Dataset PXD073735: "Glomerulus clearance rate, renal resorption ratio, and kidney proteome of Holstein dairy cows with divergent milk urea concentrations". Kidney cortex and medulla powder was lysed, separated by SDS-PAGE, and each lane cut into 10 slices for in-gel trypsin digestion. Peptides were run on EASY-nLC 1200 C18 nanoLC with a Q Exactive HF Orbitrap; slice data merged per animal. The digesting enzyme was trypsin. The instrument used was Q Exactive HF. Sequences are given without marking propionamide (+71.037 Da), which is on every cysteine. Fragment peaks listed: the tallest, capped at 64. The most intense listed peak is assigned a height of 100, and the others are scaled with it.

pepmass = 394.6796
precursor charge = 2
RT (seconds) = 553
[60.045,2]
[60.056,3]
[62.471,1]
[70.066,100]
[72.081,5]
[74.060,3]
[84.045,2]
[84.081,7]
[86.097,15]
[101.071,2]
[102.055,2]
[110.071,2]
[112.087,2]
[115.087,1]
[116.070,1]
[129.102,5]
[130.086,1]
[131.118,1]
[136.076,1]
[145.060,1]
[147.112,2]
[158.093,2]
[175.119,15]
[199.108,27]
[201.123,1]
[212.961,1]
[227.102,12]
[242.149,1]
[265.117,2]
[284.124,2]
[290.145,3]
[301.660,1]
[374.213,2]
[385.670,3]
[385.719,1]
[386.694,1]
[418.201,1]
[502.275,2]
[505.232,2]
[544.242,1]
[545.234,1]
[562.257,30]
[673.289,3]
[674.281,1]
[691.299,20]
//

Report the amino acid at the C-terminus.
It is arginine (R).

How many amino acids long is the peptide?
7 residues in total.

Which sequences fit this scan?
1. PEGSQDR [confident, 99%]

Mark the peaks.
60.045: imm(S); 70.066: imm(P); 84.045: imm(E-H2O); 101.071: imm(Q); 102.055: imm(E); 112.087: imm(R-NH3); 145.060: GS internal; 158.093: y1-NH3; 175.119: y1; 199.108: a2; 227.102: b2; 284.124: b3; 290.145: y2; 385.670: precursor-H2O²⁺; 418.201: y3; 505.232: y4; 544.242: y5-H2O; 545.234: y5-NH3; 562.257: y5; 673.289: y6-H2O; 691.299: y6

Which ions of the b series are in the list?
b2 and b3.

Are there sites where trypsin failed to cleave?
Zero missed sites.

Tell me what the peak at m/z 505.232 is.
At m/z 505.232: y4, corresponding to the last 4 residues (SQDR), charge 1+.